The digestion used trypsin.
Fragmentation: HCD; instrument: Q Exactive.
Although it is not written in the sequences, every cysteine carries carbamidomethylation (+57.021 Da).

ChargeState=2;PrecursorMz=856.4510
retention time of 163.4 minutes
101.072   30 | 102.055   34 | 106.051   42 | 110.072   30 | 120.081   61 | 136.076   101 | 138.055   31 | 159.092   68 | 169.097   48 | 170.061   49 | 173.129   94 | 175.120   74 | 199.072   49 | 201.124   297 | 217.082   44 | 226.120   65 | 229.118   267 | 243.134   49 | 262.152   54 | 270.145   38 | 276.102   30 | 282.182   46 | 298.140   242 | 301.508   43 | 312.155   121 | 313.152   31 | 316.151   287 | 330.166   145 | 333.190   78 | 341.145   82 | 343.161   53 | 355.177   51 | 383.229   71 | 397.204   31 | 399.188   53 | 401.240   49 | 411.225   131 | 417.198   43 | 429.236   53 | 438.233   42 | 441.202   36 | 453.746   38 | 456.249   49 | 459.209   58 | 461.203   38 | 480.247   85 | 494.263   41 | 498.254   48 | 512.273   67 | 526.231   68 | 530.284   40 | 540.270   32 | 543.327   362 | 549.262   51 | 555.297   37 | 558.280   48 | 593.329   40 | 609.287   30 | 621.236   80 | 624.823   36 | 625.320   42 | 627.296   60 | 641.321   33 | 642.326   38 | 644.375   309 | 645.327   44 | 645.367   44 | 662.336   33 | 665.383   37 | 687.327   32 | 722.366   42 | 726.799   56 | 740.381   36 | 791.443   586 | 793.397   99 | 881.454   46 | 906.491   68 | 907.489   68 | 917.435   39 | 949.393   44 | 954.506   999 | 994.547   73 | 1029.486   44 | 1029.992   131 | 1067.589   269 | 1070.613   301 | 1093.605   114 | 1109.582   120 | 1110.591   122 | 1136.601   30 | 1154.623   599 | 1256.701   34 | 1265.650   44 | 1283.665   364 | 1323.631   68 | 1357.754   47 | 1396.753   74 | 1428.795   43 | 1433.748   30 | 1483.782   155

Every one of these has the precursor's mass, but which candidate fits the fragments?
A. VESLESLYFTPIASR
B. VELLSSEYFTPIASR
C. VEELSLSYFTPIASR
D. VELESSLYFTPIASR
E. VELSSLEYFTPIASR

Candidate A: VESLESLYFTPIASR. Per candidate, the matched b and y ions number 16 for A, 9 for B, 11 for C, 12 for D and 12 for E.

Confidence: 0.99
Fragment ions: 175.120 = y1 | 262.152 = y2 | 333.190 = y3 | 543.327 = y5 | 644.375 = y6 | 791.443 = y7 | 954.506 = y8 | 1067.589 = y9 | 1154.623 = y10 | 1283.665 = y11 | 1396.753 = y12 | 1483.782 = y13 | 229.118 = b2 | 316.151 = b3 | 429.236 = b4 | 558.280 = b5 | 1265.650 = y11-H2O | 298.140 = b3-H2O | 411.225 = b4-H2O | 540.270 = b5-H2O | 627.296 = b6-H2O | 740.381 = b7-H2O | 201.124 = a2 | 401.240 = a4 | 530.284 = a5 | 199.072 = internal-ES-H2O | 217.082 = internal-ES | 243.134 = internal-LE | 282.182 = internal-PIA | 312.155 = internal-ESL-H2O | 330.166 = internal-ESL | 383.229 = internal-TPIA | 417.198 = internal-SLES | 459.209 = internal-ESLE | 102.055 = immonium E | 120.081 = immonium F | 136.076 = immonium Y
Likely co-fragmented peptide: WPATSVPVIVIEGESK [z=2] - 355.177 = b3 | 642.326 = b6 | 662.336 = y6 | 1070.613 = y10 | 1357.754 = y13 | 1428.795 = y14